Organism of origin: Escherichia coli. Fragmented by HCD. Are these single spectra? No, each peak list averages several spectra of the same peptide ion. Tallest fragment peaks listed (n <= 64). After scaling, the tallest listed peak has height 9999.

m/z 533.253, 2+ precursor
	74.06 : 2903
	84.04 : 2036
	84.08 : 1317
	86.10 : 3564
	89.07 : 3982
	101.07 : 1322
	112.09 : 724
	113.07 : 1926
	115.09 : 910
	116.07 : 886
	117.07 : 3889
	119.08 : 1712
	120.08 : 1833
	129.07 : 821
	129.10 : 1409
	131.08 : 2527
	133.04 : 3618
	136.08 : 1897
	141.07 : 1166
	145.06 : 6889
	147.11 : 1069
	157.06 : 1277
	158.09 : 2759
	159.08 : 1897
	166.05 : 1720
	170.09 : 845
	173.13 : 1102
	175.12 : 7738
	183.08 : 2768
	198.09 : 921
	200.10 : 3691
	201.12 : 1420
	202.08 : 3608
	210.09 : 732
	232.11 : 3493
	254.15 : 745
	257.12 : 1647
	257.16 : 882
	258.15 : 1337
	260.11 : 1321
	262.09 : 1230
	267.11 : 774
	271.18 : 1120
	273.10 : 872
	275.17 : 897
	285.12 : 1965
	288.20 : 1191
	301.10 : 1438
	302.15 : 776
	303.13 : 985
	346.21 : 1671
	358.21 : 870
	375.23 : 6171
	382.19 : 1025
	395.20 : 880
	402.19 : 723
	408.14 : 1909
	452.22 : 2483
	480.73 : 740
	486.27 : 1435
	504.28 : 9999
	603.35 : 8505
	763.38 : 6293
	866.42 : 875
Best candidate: SGGTC(cam)VESLR
Assignment confidence: 99%
Other possibilities: none
Calculated monoisotopic mass: 1064.4921 Da; Intensity explained: 67%; Backbone bonds with an ion: 8 of 9; Order not shown by the fragments: S1-G2
Marked peaks:
immonium T	74.06
immonium E-H2O	84.04
immonium L/I	86.10
immonium R-NH3	112.09
a2	117.07
internal GT-CO	131.08
immonium C(cam)	133.04
internal GT-H2O	141.07
b2	145.06
y1-NH3	158.09
internal GT	159.08
internal SL-CO	173.13
y1	175.12
internal SL	201.12
b3	202.08
internal C(cam)V-CO	232.11
internal C(cam)V	260.11
internal TC(cam)	262.09
y2-NH3	271.18
b4-H2O	285.12
y2	288.20
b4	303.13
y3-NH3	358.21
y3	375.23
y6++	382.19
y8-H2O++	452.22
y9-H2O++	480.73
y4-H2O	486.27
y4	504.28
y5	603.35
y6	763.38